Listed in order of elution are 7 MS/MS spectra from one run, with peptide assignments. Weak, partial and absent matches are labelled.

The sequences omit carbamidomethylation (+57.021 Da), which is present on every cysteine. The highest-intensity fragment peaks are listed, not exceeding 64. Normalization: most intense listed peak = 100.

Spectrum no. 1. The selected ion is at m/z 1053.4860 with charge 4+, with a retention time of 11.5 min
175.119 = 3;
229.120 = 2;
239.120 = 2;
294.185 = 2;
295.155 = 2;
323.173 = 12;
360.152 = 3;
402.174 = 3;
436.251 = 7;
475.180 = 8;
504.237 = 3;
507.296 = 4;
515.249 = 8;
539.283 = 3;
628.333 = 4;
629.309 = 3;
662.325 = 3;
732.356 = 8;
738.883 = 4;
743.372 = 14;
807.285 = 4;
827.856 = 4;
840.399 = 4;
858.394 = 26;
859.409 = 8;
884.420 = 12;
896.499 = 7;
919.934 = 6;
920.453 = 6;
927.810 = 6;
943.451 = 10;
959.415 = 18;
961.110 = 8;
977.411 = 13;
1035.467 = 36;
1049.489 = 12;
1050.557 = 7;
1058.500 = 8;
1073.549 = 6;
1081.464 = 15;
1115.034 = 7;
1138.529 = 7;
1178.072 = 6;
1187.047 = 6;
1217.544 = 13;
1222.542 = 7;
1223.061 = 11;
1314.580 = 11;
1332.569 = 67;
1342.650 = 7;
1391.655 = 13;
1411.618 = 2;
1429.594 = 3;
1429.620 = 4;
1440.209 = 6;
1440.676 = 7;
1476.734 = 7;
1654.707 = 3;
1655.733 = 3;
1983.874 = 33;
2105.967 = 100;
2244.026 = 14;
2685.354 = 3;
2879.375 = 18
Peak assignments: 175.119 (y1) | 229.120 (internal-LD) | 323.173 (internal-PPQ) | 360.152 (internal-DPF) | 402.174 (b3) | 436.251 (internal-PPQL) | 475.180 (internal-DDPF) | 504.237 (y4) | 539.283 (internal-PQLAE) | 628.333 (b5) | 732.356 (y6) | 738.883 (y13^2) | 743.372 (b6) | 840.399 (b7-18) | 858.394 (b7) | 884.420 (b15^2) | 919.934 (b16^2) | 943.451 (y17-98^2) | 1049.489 (b18-17^2) | 1073.549 (y19-98^2) | 1187.047 (y20^2) | 1217.544 (b10) | 1222.542 (y21^2) | 1314.580 (b11-18) | 1332.569 (b11) | 1342.650 (y24-98^2) | 1391.655 (y24^2) | 1411.618 (b12-18) | 1429.620 (b12) | 1440.209 (y25^2) | 1476.734 (y13) | 1654.707 (b14) | 1983.874 (y17) | 2105.967 (precursor^2) | 2244.026 (y19) | 2879.375 (y25)
Peptide: HTYILDDPFDDPPQLAEFIPENS(ph)PLGKPHDEVAEER
Match confidence: 90%
Not ruled out: n/a
Precursor mass error: -1.4 ppm | Explained intensity: 69%

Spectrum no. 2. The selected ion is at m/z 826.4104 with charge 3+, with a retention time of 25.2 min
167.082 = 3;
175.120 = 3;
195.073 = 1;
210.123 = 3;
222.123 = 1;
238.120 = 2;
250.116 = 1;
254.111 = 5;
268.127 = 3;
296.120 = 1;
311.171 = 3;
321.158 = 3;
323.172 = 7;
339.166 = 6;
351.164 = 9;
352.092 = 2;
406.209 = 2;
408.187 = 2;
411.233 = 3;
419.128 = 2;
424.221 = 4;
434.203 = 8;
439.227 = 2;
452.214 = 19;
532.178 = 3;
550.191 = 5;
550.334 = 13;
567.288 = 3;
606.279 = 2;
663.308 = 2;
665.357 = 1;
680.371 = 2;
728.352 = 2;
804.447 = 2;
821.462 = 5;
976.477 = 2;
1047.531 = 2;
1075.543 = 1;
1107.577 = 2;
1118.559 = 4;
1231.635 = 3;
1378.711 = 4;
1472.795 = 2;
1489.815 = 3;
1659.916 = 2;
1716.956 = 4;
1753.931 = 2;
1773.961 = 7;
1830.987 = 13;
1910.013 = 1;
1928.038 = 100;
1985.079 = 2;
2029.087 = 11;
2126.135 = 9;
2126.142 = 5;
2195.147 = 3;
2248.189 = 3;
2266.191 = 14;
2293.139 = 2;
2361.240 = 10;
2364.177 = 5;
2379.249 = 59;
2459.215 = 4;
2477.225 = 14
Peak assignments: 167.082 (b2-18) | 175.120 (y1) | 254.111 (b3-98) | 351.164 (b4-98) | 352.092 (b3) | 411.233 (y6^2) | 452.214 (b5-98) | 532.178 (b5-18) | 550.191 (b5) | 550.334 (y4) | 663.308 (b8-98) | 665.357 (y5) | 804.447 (y6-17) | 821.462 (y6) | 976.477 (y8-17) | 1047.531 (y9-17) | 1118.559 (y10-17) | 1231.635 (y11-17) | 1472.795 (y14-17) | 1489.815 (y14) | 1659.916 (y16) | 1716.956 (y17) | 1773.961 (y18) | 1830.987 (y19) | 1910.013 (y20-18) | 1928.038 (y20) | 2029.087 (y21) | 2126.135 (y22) | 2195.147 (y23-98) | 2266.191 (y24-98) | 2293.139 (y23) | 2364.177 (y24) | 2477.225 (precursor)
Peptide: (ac)-AAS(ph)PTPGGGGIGAILAAGDRDYLVR
Match confidence: 99%
Not ruled out: n/a
Precursor mass error: -0.7 ppm | Explained intensity: 64%

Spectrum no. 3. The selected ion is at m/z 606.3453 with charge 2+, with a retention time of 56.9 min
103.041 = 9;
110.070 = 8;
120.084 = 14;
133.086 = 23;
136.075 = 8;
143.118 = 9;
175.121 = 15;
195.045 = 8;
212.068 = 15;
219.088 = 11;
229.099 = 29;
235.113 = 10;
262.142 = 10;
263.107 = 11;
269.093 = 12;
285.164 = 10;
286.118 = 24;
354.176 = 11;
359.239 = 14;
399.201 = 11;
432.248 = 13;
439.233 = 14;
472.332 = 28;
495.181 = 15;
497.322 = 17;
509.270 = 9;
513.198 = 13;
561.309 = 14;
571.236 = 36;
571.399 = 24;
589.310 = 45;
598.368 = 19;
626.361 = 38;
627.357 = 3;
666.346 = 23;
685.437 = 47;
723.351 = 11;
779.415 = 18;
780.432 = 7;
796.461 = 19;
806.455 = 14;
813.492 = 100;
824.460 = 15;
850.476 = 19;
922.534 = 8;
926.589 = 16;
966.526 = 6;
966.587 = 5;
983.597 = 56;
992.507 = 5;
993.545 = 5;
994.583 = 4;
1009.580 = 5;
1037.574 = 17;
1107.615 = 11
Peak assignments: 175.121 (y1) | 212.068 (b2-17) | 229.099 (b2) | 269.093 (b3-17) | 286.118 (b3) | 359.239 (y3) | 399.201 (b4) | 472.332 (y4) | 571.399 (y5) | 685.437 (y6) | 723.351 (b7-17) | 796.461 (y7-17) | 813.492 (y7) | 926.589 (y8) | 966.587 (y9-17) | 983.597 (y9) | 1009.580 (a10) | 1037.574 (b10)
Peptide: NNGIQNVLALR
Match confidence: 99%
Not ruled out: n/a
Precursor mass error: -1.8 ppm | Explained intensity: 47%

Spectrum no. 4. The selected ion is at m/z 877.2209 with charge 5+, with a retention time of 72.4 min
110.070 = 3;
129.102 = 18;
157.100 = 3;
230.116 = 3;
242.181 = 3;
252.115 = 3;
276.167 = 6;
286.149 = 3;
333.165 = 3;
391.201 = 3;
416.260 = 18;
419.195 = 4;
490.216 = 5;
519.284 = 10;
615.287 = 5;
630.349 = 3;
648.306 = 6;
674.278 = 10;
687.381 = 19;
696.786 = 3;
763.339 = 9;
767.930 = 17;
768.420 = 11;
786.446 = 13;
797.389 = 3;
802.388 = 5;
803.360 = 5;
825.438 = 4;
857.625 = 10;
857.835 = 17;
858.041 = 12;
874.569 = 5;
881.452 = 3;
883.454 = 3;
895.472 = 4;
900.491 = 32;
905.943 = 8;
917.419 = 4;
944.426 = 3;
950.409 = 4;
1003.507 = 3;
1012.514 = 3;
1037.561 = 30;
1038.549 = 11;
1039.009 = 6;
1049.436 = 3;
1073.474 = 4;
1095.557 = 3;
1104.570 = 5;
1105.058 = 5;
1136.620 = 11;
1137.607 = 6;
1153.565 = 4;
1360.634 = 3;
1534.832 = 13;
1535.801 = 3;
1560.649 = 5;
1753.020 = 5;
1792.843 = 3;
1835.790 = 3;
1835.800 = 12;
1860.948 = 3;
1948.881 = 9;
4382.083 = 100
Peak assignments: 110.070 (Imm-H) | 230.116 (internal-TQ) | 276.167 (b2) | 286.149 (y2-17) | 416.260 (y3) | 419.195 (internal-PSYA) | 519.284 (y9^2) | 630.349 (y5) | 648.306 (b6) | 687.381 (y6) | 763.339 (b7) | 767.930 (y14^2) | 786.446 (y7) | 803.360 (b14^2) | 825.438 (y15^2) | 857.625 (precursor-98^5) | 883.454 (y8-17) | 895.472 (y17-98^2) | 900.491 (y8) | 1012.514 (y19-98^2) | 1037.561 (y9) | 1039.009 (b18^2) | 1104.570 (y21-98^2) | 1136.620 (y10) | 1153.565 (y21^2) | 1360.634 (b37^3) | 1534.832 (y14) | 1835.800 (b16) | 1860.948 (y18-98) | 1948.881 (b17) | 4382.083 (precursor)
Peptide: KFEGADDERDTQNVTEIKPSYAAS(ph)DPSTLVHNVGVDLQR
Match confidence: 95%
Not ruled out: n/a
Precursor mass error: +4.1 ppm | Explained intensity: 67%

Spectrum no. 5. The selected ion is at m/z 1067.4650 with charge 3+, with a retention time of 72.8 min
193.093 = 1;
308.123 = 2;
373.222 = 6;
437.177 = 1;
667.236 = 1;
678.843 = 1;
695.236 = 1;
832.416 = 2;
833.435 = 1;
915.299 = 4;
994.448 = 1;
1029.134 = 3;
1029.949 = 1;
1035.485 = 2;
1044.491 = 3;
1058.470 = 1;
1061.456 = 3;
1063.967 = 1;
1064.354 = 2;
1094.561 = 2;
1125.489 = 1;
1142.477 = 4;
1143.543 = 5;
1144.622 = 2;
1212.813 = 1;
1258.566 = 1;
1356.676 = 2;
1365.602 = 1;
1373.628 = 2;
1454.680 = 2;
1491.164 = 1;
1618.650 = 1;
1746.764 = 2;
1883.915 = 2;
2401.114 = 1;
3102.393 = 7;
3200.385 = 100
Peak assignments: 193.093 (a2) | 308.123 (b3) | 373.222 (y3) | 437.177 (b4-18) | 667.236 (b6-18) | 678.843 (y13-98^2) | 915.299 (b8) | 1029.949 (b19^2) | 1044.491 (y10-98) | 1061.456 (precursor-18^3) | 1094.561 (y21-98^2) | 1142.477 (y10) | 1143.543 (y21^2) | 1258.566 (y23^2) | 1356.676 (y13-98) | 1365.602 (b26-98^2) | 1454.680 (y13) | 1618.650 (b15) | 1883.915 (y17) | 2401.114 (y22) | 3200.385 (precursor)
Peptide: GYSFDDDDPFGTGPFKPSKPSTETSS(ph)PTR
Match confidence: 65%
Not ruled out: GYSFDDDDPFGTGPFKPSKPSTET(ph)SSPTR (5%); GYSFDDDDPFGTGPFKPSKPSTETS(ph)SPTR (5%); GYSFDDDDPFGTGPFKPSKPS(ph)TETSSPTR (5%)
The doubt is over which residue is modified.

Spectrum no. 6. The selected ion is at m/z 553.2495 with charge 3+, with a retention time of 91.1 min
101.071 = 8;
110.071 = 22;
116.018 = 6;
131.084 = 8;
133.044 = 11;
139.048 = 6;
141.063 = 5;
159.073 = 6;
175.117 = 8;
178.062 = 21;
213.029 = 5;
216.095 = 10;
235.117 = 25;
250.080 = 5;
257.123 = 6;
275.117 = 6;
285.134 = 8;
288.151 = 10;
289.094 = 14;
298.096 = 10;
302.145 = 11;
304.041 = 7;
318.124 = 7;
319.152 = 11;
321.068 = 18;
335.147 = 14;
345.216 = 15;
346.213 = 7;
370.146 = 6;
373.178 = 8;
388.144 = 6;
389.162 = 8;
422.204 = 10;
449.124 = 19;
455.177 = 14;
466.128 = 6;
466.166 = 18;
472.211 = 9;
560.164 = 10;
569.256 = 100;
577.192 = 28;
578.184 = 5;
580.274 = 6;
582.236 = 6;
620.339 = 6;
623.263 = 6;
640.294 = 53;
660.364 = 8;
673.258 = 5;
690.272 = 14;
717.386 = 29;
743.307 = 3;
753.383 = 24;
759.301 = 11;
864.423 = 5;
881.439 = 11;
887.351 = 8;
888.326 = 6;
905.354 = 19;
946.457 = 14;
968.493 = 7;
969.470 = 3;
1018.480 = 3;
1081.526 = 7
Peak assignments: 101.071 (Imm-Q) | 110.071 (Imm-H) | 133.044 (a1) | 175.117 (y1) | 216.095 (internal-SQ) | 235.117 (internal-PH) | 257.123 (internal-QQ) | 285.134 (y4^2) | 289.094 (internal-CQ) | 298.096 (internal-HC) | 318.124 (y2-17) | 321.068 (b2) | 335.147 (y2) | 449.124 (b3) | 455.177 (y3-17) | 472.211 (y3) | 560.164 (b4-17) | 569.256 (y4) | 577.192 (b4) | 623.263 (y5-17) | 640.294 (y5) | 690.272 (b5) | 753.383 (y6) | 759.301 (b6-18) | 864.423 (y7-17) | 881.439 (y7) | 887.351 (b7-18) | 888.326 (b7-17) | 905.354 (b7)
Peptide: CCQQLSQIAPHCR
Match confidence: 99%
Not ruled out: n/a
Precursor mass error: -1.0 ppm | Explained intensity: 63%

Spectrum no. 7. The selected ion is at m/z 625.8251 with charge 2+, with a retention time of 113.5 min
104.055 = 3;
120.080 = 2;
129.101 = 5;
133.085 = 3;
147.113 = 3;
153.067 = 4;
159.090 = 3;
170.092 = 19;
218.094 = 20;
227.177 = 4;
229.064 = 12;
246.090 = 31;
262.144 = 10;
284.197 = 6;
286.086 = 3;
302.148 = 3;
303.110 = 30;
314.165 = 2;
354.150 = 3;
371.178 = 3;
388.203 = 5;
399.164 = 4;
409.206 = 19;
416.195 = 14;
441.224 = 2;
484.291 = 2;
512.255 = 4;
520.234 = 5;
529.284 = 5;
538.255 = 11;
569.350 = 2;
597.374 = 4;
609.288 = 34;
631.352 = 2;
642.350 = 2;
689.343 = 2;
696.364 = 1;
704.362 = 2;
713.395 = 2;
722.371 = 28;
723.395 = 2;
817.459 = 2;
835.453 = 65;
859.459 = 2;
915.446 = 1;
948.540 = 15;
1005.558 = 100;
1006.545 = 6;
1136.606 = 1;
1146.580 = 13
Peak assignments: 104.055 (Imm-M) | 120.080 (Imm-F) | 129.101 (y1-18) | 147.113 (y1) | 218.094 (a2) | 227.177 (internal-LL) | 229.064 (b2-17) | 246.090 (b2) | 262.144 (y2) | 284.197 (internal-GLL) | 286.086 (b3-17) | 303.110 (b3) | 388.203 (a4) | 399.164 (b4-17) | 409.206 (y3) | 416.195 (b4) | 512.255 (b5-17) | 520.234 (y4-18) | 529.284 (b5) | 538.255 (y4) | 609.288 (y5) | 696.364 (b7-17) | 704.362 (y6-18) | 713.395 (b7) | 722.371 (y6) | 817.459 (y7-18) | 835.453 (y7) | 948.540 (y8) | 1005.558 (y9) | 1136.606 (y10)
Peptide: NMGLLLAEFDK
Match confidence: 99%
Not ruled out: n/a
Precursor mass error: -1.6 ppm | Explained intensity: 85%

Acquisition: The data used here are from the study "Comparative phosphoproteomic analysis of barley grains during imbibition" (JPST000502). Conditions of this sample: organism: Hordeum vulgare; strain: Golden Promise; material: embryo; extract: phosphopeptide enrichment (HAMMOC, titania). Digestion protease: trypsin. Data acquired on TripleTOF 5600.